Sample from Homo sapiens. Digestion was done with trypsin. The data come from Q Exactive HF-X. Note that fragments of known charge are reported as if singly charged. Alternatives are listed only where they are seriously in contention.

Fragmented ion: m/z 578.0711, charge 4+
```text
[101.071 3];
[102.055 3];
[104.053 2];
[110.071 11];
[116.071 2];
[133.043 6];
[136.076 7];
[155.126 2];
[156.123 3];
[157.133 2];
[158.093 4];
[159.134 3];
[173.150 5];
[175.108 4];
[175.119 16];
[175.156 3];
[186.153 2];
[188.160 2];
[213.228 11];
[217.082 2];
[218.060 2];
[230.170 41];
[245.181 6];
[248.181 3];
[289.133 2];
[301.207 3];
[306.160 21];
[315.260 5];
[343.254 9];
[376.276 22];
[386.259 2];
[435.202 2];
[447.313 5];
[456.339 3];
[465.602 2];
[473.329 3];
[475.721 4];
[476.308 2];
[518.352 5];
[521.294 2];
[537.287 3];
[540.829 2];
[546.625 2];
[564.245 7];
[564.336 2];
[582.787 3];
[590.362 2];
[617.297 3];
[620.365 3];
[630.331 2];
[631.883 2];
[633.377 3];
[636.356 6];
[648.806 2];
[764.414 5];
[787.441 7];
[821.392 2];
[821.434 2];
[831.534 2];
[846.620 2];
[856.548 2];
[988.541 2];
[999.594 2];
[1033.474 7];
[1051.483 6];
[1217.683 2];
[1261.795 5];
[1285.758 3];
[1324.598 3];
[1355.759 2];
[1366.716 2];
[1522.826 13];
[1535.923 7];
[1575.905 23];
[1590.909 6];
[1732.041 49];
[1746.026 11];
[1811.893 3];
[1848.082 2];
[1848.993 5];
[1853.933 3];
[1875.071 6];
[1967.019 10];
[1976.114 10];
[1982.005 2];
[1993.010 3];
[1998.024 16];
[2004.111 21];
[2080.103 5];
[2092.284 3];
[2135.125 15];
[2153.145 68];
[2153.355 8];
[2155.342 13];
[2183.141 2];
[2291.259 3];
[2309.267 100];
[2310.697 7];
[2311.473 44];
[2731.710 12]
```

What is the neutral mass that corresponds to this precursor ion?
2308.255 Da, calculated as (m/z − 1.00728) × 4.

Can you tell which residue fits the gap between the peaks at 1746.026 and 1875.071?
gap=129.045; residue=glutamate (E); residue mass=129.043

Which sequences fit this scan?
[+229.1629]-IISEDEK[+229.1629]K[+229.1629]DEEMR
Probability: 99%

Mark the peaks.
y1 175.119, y2 306.160, y3 435.202, y4 564.245, y8 1522.826, y9+++ 546.625, y11 1853.933, y12 1967.019, b1 343.254, b2 456.339, b5 787.441, b9 1746.026, b10 1875.071, b11 2004.111, y1-NH3 158.093, y2-NH3 289.133, a1 315.260, a11 1976.114, precursor 2309.267, imm. E 102.055, imm. M 104.053, cleaved tag 230.170

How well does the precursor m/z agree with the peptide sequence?
The theoretical m/z is 578.0711, which gives an error of 0.0 ppm.